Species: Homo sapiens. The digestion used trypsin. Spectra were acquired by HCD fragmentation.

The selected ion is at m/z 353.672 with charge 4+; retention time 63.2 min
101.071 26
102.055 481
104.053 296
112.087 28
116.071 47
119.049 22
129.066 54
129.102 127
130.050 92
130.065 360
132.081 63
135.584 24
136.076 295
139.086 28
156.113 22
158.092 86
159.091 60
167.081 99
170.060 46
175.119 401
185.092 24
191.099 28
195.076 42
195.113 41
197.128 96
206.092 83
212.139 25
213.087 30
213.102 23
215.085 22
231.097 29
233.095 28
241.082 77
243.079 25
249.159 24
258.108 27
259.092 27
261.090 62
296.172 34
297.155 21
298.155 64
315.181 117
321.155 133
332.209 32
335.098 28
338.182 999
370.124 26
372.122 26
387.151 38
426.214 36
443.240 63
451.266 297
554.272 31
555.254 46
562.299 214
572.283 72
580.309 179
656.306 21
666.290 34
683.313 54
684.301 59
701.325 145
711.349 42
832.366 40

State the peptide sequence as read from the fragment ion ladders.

Taking the precursor at m/z 353.672 with its charge of 4+, we get a neutral mass of 1410.659 Da.

For the y series, read from the C-terminus and start from water plus a proton (19.018):
y1 175.119: +156.101 = R
y2 338.182: +163.063 = Y
y3 451.266: +113.084 = L/I
y4 580.309: +129.043 = E
y5 711.349: +131.040 = M
Difference between MH+ and the last y ion: 700.32 = a gap of unknown composition

b fragments, read from the N-terminus, starting with one proton (1.007):
b2 315.181: +314.174 = a gap consistent with K + W
b3 443.240: +128.059 = Q
b4 572.283: +129.043 = E
b5 701.325: +129.042 = E
b6 832.366: +131.041 = M

Sequence with mass gaps: (314.174 Da)QEEMELYR. L = Leu or Ile.

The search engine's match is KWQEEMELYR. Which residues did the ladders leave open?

314.174 Da is KW, whose residues add up to 314.174.
Its calculated mass is 1410.660 Da, and the precursor gives 1410.659.

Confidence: secure
Assignments: 175.12 y1, 338.18 y2, 451.27 y3, 580.31 y4, 711.35 y5, 315.18 b2, 158.09 b2(2+), 443.24 b3, 572.28 b4, 701.33 b5, 832.37 b6, 321.16 y2-NH3, 562.30 y4-H2O, 298.16 b2-NH3, 426.21 b3-NH3, 554.27 b4-H2O, 555.25 b4-NH3, 683.31 b5-H2O, 684.30 b5-NH3, 231.10 int. EE-CO, 233.10 int. EM-CO, 241.08 int. EE-H2O, 243.08 int. EM-H2O, 258.11 int. QE, 259.09 int. EE, 261.09 int. EM, 387.15 int. QEE, 101.07 imm(Q), 102.06 imm(E), 104.05 imm(M), 112.09 imm(R-NH3), 136.08 imm(Y), 159.09 imm(W)